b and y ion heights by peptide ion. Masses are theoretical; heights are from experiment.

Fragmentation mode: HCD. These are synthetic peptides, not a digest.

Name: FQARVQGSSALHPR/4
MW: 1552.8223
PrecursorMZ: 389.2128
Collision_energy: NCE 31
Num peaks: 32
175.119 32 y1
205.119 27 y3++
252.140 1 b4++
261.661 10 y4++
272.172 100 y2
276.134 9 b2
297.180 6 y5++
340.696 9 y6++
347.171 2 b3
384.212 4 y7++
403.227 3 y11+++
409.231 76 y3
412.722 3 y8++
426.906 20 y12+++
437.730 1 b8++
469.592 2 y13+++
481.246 2 b9++
503.272 2 b4
516.765 1 b10++
522.315 47 y4
526.286 1 y10++
593.352 27 y5
602.341 1 b5
604.336 2 y11++
639.855 6 y12++
680.384 26 y6
730.399 3 b6
767.416 6 y7
787.421 1 b7
824.437 9 y8
961.485 1 b9
1032.522 3 b10

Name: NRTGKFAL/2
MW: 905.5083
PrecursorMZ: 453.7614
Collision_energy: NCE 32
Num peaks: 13
132.102 29 y1
203.139 40 y2
271.151 12 b2
279.161 6 b5++
350.207 3 y3
352.696 46 b6++
372.199 4 b3
388.214 59 b7++
429.220 16 b4
557.315 100 b5
636.372 2 y6
704.384 26 b6
775.421 13 b7

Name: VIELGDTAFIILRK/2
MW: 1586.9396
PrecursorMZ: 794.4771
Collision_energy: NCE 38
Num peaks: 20
147.113 4 y1
213.160 100 b2
303.214 10 y2
342.202 49 b3
416.298 12 y3
455.286 1 b4
481.313 1 y8++
529.382 22 y4
567.338 3 y10++
623.880 3 y11++
642.466 18 y5
688.401 1 y12++
789.535 33 y6
860.572 24 y7
961.619 48 y8
1076.646 20 y9
1133.668 80 y10
1246.752 35 y11
1375.794 37 y12
1488.878 2 y13

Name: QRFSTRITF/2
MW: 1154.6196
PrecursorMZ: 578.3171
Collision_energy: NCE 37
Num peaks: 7
166.086 80 y1
267.134 44 y2
285.167 17 b2
388.712 62 b6++
495.778 37 b8++
724.399 54 y6
871.467 100 y7

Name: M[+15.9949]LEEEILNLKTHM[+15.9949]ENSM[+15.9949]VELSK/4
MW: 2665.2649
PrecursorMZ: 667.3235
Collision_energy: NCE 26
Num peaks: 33
147.113 18 y1
234.145 10 y2
261.127 33 b2
347.229 9 y3
390.169 21 b3
405.207 4 y7++
519.212 4 b4
575.340 7 y5
598.290 15 y15+++
600.268 13 y10++
635.985 16 y16+++
648.255 9 b5
648.973 6 b16+++
668.797 4 y11++
673.680 11 y17+++
716.694 19 y18+++
719.321 13 y12++
734.379 7 b12++
759.708 40 y19+++
761.339 12 b6
774.022 3 b19+++
783.369 24 y13++
802.722 100 y20+++
807.897 6 b13++
809.407 11 y7
839.911 19 y14++
840.417 28 y21+++
896.932 42 y15++
923.450 12 y8
953.474 25 y16++
1010.016 5 y17++
1052.493 4 y9
1074.537 5 y18++

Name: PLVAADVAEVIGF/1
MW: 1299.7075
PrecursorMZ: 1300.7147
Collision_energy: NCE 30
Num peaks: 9
211.144 41 b2
310.213 44 b3
381.250 39 b4
452.287 22 b5
567.314 100 b6
666.382 36 b7
737.419 31 b8
866.462 53 b9
965.530 14 b10

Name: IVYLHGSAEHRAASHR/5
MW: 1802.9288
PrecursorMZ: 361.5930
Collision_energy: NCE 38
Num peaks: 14
156.593 3 y2++
175.119 100 y1
312.178 10 y2
345.513 4 y9+++
349.196 5 y6++
399.210 9 y3
417.726 59 y7++
439.217 17 y12+++
470.247 11 y4
517.766 14 y9++
541.284 35 y5
561.282 15 y10++
589.792 94 y11++
658.322 16 y12++

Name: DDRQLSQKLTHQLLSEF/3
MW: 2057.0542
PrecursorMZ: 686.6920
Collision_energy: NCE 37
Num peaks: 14
166.086 100 y1
295.129 4 y2
358.172 4 b6++
387.162 7 b3
515.221 7 b4
542.791 5 b9++
628.305 12 b5
661.844 65 b11++
715.337 7 b6
725.873 34 b12++
782.416 27 b13++
838.958 12 b14++
843.396 16 b7
971.490 7 b8